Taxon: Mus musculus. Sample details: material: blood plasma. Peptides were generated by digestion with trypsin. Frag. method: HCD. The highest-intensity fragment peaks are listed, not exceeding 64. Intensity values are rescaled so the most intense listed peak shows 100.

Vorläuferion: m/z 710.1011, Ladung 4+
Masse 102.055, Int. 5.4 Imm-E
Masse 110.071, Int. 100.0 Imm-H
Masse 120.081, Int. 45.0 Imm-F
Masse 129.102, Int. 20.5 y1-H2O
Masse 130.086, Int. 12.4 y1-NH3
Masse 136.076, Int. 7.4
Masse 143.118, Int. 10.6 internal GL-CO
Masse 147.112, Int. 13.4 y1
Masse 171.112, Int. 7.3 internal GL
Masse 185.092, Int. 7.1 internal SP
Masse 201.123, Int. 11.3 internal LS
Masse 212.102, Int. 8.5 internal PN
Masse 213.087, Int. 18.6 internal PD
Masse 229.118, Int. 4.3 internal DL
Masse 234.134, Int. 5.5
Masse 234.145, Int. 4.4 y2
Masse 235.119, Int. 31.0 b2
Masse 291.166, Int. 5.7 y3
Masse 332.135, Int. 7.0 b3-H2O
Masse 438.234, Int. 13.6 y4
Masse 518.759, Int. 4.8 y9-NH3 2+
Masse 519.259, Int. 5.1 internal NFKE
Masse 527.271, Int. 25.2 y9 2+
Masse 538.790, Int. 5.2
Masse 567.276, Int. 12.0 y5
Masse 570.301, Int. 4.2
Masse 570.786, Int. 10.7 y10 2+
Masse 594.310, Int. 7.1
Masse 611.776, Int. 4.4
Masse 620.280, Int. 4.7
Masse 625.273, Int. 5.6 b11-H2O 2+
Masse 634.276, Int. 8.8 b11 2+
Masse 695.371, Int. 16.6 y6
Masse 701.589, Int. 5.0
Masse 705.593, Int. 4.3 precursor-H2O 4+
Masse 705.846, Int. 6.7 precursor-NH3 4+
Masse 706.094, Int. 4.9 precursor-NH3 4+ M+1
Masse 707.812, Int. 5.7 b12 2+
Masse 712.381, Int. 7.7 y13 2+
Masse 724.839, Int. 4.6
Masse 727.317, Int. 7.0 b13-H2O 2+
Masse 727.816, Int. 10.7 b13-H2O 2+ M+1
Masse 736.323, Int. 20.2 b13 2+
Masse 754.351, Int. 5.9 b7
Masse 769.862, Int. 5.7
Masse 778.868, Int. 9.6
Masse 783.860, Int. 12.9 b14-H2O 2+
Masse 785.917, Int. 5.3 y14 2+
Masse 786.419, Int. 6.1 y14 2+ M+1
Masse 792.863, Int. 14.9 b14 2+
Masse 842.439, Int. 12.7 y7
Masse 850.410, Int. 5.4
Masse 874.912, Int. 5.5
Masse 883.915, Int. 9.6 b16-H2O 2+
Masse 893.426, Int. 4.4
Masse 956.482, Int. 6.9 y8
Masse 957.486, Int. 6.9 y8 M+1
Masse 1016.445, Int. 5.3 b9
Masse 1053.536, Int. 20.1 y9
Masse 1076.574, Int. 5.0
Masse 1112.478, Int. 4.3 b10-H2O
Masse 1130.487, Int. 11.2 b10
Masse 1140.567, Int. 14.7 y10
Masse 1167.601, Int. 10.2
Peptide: HPDLSGFFDNHFGLISPNFKEFGSK
Confidence in the match: secure
Next best: none found
Modifications: none
Calculated mass: 2836.3609 Da
Error: +5.1 ppm
Matched intensity: 87%
Bonds covered: 18 of 24
Order taken from the database: H1-P2, D3-F7, F8-D9